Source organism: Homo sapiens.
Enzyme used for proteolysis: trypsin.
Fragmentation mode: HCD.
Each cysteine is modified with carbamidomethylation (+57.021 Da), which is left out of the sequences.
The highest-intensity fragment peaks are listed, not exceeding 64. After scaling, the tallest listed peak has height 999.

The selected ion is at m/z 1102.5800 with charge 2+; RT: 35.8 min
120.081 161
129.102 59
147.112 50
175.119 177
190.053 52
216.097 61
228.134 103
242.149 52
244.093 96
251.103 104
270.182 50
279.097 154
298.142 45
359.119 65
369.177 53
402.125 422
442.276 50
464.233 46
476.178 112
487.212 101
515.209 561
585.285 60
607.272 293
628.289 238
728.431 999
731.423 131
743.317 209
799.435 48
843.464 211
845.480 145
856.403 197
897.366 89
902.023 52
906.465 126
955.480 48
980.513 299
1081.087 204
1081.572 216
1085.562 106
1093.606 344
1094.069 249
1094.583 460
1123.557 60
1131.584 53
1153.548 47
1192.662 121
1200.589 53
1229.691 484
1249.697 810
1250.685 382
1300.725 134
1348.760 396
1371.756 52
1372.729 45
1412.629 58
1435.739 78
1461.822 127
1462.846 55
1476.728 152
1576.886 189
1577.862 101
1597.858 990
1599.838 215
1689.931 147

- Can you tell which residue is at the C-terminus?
  Arginine, i.e. R.

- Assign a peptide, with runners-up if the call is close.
  (carb)-DQDILDLVGVLHDPETLLR 99%

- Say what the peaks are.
  175.119 (y1) | 728.431 (y6) | 843.464 (y7) | 980.513 (y8) | 1093.606 (y9) | 1192.662 (y10) | 1249.697 (y11) | 1348.760 (y12) | 1461.822 (y13) | 731.423 (y13(2+)) | 1576.886 (y14) | 1689.931 (y15) | 845.480 (y15(2+)) | 902.023 (y16(2+)) | 402.125 (b3) | 515.209 (b4) | 628.289 (b5) | 743.317 (b6) | 856.403 (b7) | 955.480 (b8) | 1476.728 (b13) | 487.212 (a4) | 1094.069 (precursor-NH3(2+)) | 216.097 (internal QD-CO) | 244.093 (internal QD) | 270.182 (internal LVG)

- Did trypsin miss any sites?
  Count: 0.